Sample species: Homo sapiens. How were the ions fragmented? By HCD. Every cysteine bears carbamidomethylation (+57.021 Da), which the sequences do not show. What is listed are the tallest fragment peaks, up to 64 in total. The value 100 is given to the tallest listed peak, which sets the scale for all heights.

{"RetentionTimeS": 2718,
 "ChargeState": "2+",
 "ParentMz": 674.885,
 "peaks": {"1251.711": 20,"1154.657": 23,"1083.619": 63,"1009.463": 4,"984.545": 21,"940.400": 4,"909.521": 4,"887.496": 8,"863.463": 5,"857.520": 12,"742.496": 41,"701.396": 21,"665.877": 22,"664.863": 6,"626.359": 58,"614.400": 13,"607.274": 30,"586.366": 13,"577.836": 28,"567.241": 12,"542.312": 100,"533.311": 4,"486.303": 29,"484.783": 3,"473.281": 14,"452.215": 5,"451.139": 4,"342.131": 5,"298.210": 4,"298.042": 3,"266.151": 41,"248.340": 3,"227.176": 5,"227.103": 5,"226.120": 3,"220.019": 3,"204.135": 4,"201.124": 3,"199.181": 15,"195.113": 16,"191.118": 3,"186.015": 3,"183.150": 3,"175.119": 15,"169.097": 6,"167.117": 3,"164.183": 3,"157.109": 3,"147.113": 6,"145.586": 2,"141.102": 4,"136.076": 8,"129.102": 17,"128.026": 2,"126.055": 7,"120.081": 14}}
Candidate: PPAPEDKKPLTR
Estimated confidence: 99%
Not ruled out: none close
Theoretical neutral mass: 1347.7510 Da
Explained intensity: 71%
Bond coverage: 8 of 11
Order not fixed by the main ion series: P4-E5, P9-T11
Interpreted peaks:
* 175.119 = y1 +R
* 486.303 = y4 +PLT
* 614.400 = y5 +K
* 742.496 = y6 +K
* 857.520 = y7 +D
* 1083.619 = y9 +PE
* 542.312 = y9++
* 1154.657 = y10 +A
* 577.836 = y10++
* 1251.711 = y11 +P
* 626.359 = y11++
* 195.113 = b2 +PP
* 266.151 = b3 +A
* 607.274 = b6 +PED
* 863.463 = b8 +KK
* 157.109 = y1-H2O
* 484.783 = y8-H2O++
* 533.311 = y9-H2O++
* 167.117 = a2
* 665.877 = precursor-H2O++
* 141.102 = int. PA-CO
* 169.097 = int. PA
* 227.103 = int. PE
* 342.131 = int. PED